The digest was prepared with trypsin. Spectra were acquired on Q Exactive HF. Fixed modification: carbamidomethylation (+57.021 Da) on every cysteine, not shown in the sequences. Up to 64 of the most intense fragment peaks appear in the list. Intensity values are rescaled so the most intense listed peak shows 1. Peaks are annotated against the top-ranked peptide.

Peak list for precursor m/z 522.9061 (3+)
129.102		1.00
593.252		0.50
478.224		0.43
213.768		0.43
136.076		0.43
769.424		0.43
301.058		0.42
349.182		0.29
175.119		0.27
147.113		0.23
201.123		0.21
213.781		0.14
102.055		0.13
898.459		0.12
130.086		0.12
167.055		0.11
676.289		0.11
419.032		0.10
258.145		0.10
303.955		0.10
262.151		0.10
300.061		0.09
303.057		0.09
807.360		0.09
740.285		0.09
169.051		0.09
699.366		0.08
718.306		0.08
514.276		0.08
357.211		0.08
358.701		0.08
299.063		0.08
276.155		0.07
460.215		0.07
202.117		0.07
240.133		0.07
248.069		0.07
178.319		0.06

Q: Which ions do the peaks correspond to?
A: y1 +R 175.119; y2 +S 262.151; y3 +S 349.182; y4 +E 478.224; y5 +D 593.252; y6 +M(ox) 740.285; b3 +IKD 357.211; b6 +IND 699.366; y4-H2O 460.215; y6-CH4SO 676.289; y12-H2O++ 718.306; immonium E 102.055

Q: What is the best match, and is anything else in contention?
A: IKDINDQM(ox)DESSR (confident)

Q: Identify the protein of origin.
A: Pleckstrin homology-like domain family B member 2 (Phldb2, Q8K1N2), residues 604 to 616.

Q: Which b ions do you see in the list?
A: b3 and b6.